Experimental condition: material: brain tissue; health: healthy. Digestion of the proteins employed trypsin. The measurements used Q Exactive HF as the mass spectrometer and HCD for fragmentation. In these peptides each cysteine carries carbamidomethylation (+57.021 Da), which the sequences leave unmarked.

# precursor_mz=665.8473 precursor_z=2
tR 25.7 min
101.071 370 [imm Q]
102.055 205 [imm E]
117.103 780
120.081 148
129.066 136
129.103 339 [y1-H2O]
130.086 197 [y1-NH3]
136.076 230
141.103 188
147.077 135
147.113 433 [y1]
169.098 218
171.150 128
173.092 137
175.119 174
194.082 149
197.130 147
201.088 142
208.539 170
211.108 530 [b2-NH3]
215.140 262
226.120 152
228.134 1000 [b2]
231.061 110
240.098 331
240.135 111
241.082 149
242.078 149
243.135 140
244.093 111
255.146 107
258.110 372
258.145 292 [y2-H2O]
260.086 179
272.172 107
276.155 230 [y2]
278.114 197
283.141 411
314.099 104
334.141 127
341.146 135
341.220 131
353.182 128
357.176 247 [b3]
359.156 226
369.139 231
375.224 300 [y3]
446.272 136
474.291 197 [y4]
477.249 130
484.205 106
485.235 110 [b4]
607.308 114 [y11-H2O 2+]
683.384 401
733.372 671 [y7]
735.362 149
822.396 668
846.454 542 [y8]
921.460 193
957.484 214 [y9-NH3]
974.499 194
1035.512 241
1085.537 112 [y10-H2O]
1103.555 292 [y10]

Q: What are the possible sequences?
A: VQEQLGSDVVEK, probability 99%
Probable second peptide in the scan: DGSVQYPVSQPR/2 at m/z 666.83, with y1 175.12, b3 260.09, y2 272.17, b4 359.16, y6 683.38, y8 974.50